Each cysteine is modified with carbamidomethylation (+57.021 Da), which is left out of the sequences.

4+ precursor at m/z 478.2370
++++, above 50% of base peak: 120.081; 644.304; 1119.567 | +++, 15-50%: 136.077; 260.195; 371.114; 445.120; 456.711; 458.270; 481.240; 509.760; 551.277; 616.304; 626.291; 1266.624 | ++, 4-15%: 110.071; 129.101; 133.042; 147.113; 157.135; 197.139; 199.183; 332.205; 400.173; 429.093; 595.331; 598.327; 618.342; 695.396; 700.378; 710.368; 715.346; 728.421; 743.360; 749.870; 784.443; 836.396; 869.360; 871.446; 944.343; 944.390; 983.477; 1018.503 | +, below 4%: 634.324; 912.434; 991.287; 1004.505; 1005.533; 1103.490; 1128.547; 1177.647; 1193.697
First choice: HLTEYFTFKGECLHK
Assignment confidence: 0.98
Formula: C88H128N22O24S
Calculated mass: 1908.9193 Da
Precursor error: -0.2 ppm
Explained intensity: 58%
Backbone bonds with an ion: 7 of 14
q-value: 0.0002
Fragment ions:
120.081,immonium F
1119.567,y(9)
644.304,b(5)
136.077,immonium Y
1266.624,y(10)
481.240,b(4)
509.760,y(8)++
626.291,b(5)-H2O
551.277,y(9)-H2O++
147.113,y(1)
743.360,y(6)
871.446,y(7)
110.071,immonium H
129.101,y(1)-H2O
133.042,immonium C(cam)
715.346,y(11)++
1018.503,y(8)

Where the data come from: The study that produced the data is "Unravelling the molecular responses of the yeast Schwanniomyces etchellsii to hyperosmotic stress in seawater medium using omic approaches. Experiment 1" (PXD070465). Recorded for this sample: organism: Schwanniomyces etchellsii; strain: CECT 11406; material: yeast cells. enzyme=trypsin. The data come from TripleTOF 6600+.